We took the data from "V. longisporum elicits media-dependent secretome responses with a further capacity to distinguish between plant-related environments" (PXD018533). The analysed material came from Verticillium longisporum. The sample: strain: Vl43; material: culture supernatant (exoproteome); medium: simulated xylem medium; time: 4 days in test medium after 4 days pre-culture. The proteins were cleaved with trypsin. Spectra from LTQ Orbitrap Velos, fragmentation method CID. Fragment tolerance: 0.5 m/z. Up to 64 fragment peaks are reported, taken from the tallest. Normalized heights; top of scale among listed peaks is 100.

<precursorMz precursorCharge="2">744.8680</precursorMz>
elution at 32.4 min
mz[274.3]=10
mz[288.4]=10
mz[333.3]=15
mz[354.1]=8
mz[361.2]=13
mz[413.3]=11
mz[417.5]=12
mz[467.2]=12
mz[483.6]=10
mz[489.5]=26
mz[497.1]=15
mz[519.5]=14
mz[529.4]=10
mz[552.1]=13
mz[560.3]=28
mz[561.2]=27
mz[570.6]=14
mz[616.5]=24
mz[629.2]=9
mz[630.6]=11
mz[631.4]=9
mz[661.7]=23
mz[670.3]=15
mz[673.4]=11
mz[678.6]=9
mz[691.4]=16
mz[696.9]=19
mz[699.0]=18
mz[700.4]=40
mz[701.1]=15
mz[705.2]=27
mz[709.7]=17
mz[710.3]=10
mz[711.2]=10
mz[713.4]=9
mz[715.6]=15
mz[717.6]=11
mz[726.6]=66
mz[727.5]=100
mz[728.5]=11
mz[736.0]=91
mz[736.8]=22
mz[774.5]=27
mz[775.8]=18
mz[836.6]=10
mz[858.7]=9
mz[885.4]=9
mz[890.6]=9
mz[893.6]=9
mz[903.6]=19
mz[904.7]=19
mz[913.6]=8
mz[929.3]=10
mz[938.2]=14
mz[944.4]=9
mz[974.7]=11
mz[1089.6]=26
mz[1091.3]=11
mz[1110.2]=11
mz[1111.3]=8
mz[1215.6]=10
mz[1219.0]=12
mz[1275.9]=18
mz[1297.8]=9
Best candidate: VNGEDAETLAQSVR
Conf.: 99%
Elemental formula: C60H101N19O25 | Calculated monoisotopic mass: 1487.7216 Da | Bond coverage: 10 of 13 | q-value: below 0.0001
Peak annotations:
mz[274.3]=10 [y2+]
mz[288.4]=10 [?]
mz[333.3]=15 [?]
mz[354.1]=8 [?]
mz[361.2]=13 [y3+]
mz[413.3]=11 [?]
mz[417.5]=12 [?]
mz[467.2]=12 [?]
mz[483.6]=10 [?]
mz[489.5]=26 [y4+]
mz[497.1]=15 [b5-H2O+]
mz[519.5]=14 [?]
mz[529.4]=10 [?]
mz[552.1]=13 [?]
mz[560.3]=28 [y5+]
mz[561.2]=27 [?]
mz[570.6]=14 [?]
mz[616.5]=24 [?]
mz[629.2]=9 [?]
mz[630.6]=11 [?]
mz[631.4]=9 [?]
mz[661.7]=23 [?]
mz[670.3]=15 [?]
mz[673.4]=11 [y6+]
mz[678.6]=9 [?]
mz[691.4]=16 [?]
mz[696.9]=19 [?]
mz[699.0]=18 [?]
mz[700.4]=40 [?]
mz[701.1]=15 [?]
mz[705.2]=27 [?]
mz[709.7]=17 [?]
mz[710.3]=10 [?]
mz[711.2]=10 [?]
mz[713.4]=9 [?]
mz[715.6]=15 [b7+]
mz[717.6]=11 [?]
mz[726.6]=66 [?]
mz[727.5]=100 [?]
mz[728.5]=11 [?]
mz[736.0]=91 [p-H2O++]
mz[736.8]=22 [?]
mz[774.5]=27 [y7+]
mz[775.8]=18 [?]
mz[836.6]=10 [?]
mz[858.7]=9 [?]
mz[885.4]=9 [?]
mz[890.6]=9 [?]
mz[893.6]=9 [?]
mz[903.6]=19 [y8+]
mz[904.7]=19 [?]
mz[913.6]=8 [?]
mz[929.3]=10 [?]
mz[938.2]=14 [?]
mz[944.4]=9 [?]
mz[974.7]=11 [y9+]
mz[1089.6]=26 [y10+]
mz[1091.3]=11 [?]
mz[1110.2]=11 [?]
mz[1111.3]=8 [?]
mz[1215.6]=10 [b12+]
mz[1219.0]=12 [?]
mz[1275.9]=18 [y12+]
mz[1297.8]=9 [?]